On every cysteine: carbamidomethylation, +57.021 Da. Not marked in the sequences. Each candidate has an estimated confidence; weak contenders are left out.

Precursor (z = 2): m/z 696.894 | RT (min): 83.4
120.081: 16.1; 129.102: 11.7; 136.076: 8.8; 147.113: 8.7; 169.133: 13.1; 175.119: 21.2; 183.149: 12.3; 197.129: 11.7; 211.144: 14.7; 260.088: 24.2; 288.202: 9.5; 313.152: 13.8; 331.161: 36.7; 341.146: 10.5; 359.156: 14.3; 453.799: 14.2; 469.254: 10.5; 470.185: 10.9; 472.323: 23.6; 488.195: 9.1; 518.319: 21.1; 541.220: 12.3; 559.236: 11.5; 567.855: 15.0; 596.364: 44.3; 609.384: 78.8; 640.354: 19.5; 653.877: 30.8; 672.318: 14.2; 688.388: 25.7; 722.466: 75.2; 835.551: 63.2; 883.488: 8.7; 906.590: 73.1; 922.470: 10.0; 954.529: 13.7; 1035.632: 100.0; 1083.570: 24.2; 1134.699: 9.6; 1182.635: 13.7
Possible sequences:
1. LPVEAFLSIFEK (firm)
Mods: none
Molecular formula: C68H105N13O18
Monoisotopic mass: 1391.7701 Da
Bond coverage: 6 of 11
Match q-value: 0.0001
Stretches of unproven order: F6-E11
Matched peaks:
ion	m/z
y1	147.113
y7	883.488
y8	954.529
y9	1083.570
y10	1182.635
y11^2	640.354
b2	211.144
y1-H2O	129.102
y8-NH3^2	469.254
a2	183.149
Imm-F	120.081

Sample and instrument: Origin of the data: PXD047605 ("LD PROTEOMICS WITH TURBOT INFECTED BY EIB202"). Material from Scophthalmus maximus was analysed. Experimental condition: material: liver lipid droplets; time: 48 hours post-injection; treatment: PBS injection (control). Protein cleavage by trypsin. The fragmentation method was HCD, and the measurements were made on Q Exactive HF.